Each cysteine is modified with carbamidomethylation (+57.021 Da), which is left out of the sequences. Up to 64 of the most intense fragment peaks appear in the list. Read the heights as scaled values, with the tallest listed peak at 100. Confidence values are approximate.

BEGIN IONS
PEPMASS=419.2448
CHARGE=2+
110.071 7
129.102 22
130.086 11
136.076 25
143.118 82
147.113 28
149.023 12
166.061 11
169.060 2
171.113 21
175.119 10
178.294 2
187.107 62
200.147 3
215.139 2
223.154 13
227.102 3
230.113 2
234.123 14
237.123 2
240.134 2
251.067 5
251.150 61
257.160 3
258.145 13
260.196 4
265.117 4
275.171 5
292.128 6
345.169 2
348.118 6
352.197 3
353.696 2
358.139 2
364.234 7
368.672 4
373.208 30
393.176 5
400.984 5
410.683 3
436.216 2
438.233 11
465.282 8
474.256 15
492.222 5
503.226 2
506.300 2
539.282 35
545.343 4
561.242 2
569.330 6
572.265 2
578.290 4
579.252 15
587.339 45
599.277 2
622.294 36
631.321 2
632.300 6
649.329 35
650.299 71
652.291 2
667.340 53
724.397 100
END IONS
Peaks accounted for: y1 +K = 147.113, y3 +PE = 373.208, y4 +T = 474.256, y5 +I = 587.339, y6 +H = 724.397, b2 +LH = 251.150, b3 +I = 364.234, b4 +T = 465.282, y1-H2O = 129.102, y1-NH3 = 130.086, y2-H2O = 258.145, y5-H2O = 569.330, y6-H2O++ = 353.696, a2 = 223.154, int(HIT) = 352.197, immonium H = 110.071
Call: LHITPEK
Chance of being right: 99%
Not ruled out: n/a
Formula: C38H64N10O11; Intensity explained: 38%; Cleavages seen: 5 of 6; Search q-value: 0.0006; Observed mass: 836.475 Da

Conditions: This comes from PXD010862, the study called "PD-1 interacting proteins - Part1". This sample is of Mus musculus origin. Recorded for this sample: material: CD4+ effector T cells; extract: Strep-Tactin affinity purification of PD-1 complexes. Digest: trypsin. Tandem mass spectra were obtained on Orbitrap Fusion Lumos. The peak lists were processed by MaxQuant, which moves fragments of known charge to their 1+ m/z.